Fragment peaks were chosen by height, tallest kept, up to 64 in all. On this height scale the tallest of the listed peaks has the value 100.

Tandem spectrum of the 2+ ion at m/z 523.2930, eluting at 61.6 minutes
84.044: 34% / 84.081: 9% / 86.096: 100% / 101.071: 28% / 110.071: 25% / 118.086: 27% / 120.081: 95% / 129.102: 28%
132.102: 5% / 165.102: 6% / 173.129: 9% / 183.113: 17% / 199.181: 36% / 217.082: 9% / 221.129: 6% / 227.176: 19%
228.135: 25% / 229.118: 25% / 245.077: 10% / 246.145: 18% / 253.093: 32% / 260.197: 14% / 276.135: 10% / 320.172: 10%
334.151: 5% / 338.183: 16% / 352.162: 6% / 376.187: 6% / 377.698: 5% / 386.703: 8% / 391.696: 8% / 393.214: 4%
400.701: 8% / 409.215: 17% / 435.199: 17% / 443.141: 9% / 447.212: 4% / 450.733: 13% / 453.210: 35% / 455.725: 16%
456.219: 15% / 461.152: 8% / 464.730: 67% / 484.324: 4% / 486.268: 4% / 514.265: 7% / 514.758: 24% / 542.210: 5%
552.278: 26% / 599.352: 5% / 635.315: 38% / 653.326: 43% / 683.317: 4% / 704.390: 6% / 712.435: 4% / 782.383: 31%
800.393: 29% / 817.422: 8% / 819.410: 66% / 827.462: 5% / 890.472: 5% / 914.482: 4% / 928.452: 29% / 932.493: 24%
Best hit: ILDEDTVKL, probability 0.99
PTMs: none | Molecular formula: C46H80N10O17 | Calculated mass: 1044.5703 Da | Share of listed intensity explained: 26% | Cleavages seen: 5 of 8 | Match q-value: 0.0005 | Taxon: Homo sapiens | Neutral mass: 1044.571 Da | Stretches of unproven order: E4-V7
Interpreted peaks:
132.102 → y1
260.197 → y2
704.390 → y6
819.410 → y7
932.493 → y8
227.176 → b2
914.482 → b8
199.181 → a2
461.152 → DEDT internal
84.044 → immonium E-H2O
84.081 → immonium K-NH3
86.096 → immonium L/I
Apparently also in the isolation window: SIHDVTFQV/2 at m/z 523.27, with y1 118.086, y2 246.145, b3 338.183, y3 393.214, b4 453.210, b5 552.278, b6 653.326, b7 800.393, b8 928.452

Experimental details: In terms of species, the sample is from Homo sapiens. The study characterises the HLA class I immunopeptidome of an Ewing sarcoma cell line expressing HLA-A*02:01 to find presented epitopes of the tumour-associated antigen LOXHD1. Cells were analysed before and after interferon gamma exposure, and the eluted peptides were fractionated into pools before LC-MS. Conditions of this sample: run type: fraction series; strain: SK-N-MC expressing HLA-A*02:01; material: cells; health: Ewing sarcoma; treatment: interferon gamma; dose: 100 IU/mL; time: 24 h; extract: HLA class I peptides (bb7.2 immunoprecipitation); fraction: 10. Was there a digestion step? No, the peptides were measured without protease treatment. Measured on Orbitrap Fusion (HCD).